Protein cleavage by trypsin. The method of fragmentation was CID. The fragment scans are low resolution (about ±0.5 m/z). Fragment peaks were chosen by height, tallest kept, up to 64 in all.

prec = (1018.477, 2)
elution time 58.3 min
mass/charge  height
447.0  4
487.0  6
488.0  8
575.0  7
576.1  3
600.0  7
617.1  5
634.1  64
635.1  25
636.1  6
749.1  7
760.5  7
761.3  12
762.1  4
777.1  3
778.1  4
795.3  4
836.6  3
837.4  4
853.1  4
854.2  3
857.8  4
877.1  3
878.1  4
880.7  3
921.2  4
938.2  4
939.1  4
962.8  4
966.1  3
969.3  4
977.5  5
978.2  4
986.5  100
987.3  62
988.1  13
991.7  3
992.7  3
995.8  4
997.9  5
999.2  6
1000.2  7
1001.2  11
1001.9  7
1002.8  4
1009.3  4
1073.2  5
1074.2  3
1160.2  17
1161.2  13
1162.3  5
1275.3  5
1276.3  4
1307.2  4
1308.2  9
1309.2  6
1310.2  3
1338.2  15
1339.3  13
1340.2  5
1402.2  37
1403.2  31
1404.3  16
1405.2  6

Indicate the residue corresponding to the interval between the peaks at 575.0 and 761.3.
Peak-to-peak difference 186.3; matches tryptophan (W), residue mass 186.1.

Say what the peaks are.
y5 = 634.1 | y6 = 749.1 | y10 = 1160.2 | y11 = 1275.3 | b4 = 447.0 | b6 = 575.0 | b7 = 761.3 | b13 = 1402.2 | y5-NH3 = 617.1 | b6 13C = 576.1 | y5 13C = 635.1 | b7 13C = 762.1 | y10 13C = 1161.2 | y11 13C = 1276.3 | b13 13C = 1403.2

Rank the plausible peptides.
[+42.0106]-GSLM[+15.9949]AGWDSPVKDPNFEK, confident, 99%

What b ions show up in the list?
b4, b6, b7 and b13.

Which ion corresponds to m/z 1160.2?
m/z 1160.2 is assigned as y10, that is, the last 10 residues (SPVKDPNFEK), charge 1+.